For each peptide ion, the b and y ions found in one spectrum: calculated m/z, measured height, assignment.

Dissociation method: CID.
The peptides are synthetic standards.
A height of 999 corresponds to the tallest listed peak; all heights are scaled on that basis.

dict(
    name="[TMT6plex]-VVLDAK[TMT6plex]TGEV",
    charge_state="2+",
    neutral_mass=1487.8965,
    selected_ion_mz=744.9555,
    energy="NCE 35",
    mass_to_charge=np.array([329.239, 428.307, 531.306, 541.391, 542.860, 580.840, 593.384, 656.418, 727.455, 762.456, 833.493, 948.520, 1061.604, 1160.672]),
    intensity=np.array([430, 310, 40, 180, 250, 20, 30, 999, 280, 90, 779, 180, 160, 180]),
    ion=["b1", "b2", "y8^2", "b3", "b6^2", "y9^2", "b7^2", "b4", "b5", "y5", "y6", "y7", "y8", "y9"]
)

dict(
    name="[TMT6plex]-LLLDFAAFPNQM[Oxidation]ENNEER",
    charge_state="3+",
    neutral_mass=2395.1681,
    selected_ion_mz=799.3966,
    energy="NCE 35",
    mass_to_charge=np.array([304.162, 343.254, 433.204, 456.338, 469.188, 533.217, 547.247, 569.422, 590.238, 638.765, 661.290, 684.449, 712.299, 747.818, 783.336, 831.518, 902.555, 937.368, 970.926, 973.592, 1027.468, 1065.427, 1120.660, 1179.469, 1276.522, 1331.756, 1423.591]),
    intensity=np.array([20, 50, 40, 30, 20, 20, 30, 40, 20, 999, 60, 130, 380, 100, 200, 60, 80, 50, 20, 390, 20, 40, 460, 40, 220, 10, 20]),
    ion=["y2", "b1", "y3", "b2", "y7^2", "y8^2", "y4", "b3", "y9^2", "y10^2", "y5", "b4", "y11^2", "y12^2", "y13^2", "b5", "b6", "y7", "y16^2", "b7", "y17^2", "y8", "b8", "y9", "y10", "b10", "y11"]
)

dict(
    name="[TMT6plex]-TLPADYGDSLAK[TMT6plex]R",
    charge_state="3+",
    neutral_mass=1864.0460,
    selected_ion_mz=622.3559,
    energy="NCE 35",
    mass_to_charge=np.array([331.218, 358.753, 402.269, 444.302, 459.782, 569.825, 603.414, 612.392, 711.383, 716.498, 727.419, 767.925, 803.530, 845.974, 890.482, 1062.531]),
    intensity=np.array([60, 10, 629, 100, 20, 999, 10, 20, 240, 20, 440, 80, 20, 70, 10, 130]),
    ion=["b1", "y4^2", "y5^2", "b2", "y6^2", "y8^2", "y3", "b4", "y11^2", "y4", "b5", "y12^2", "y5", "b12^2", "b6", "b8"]
)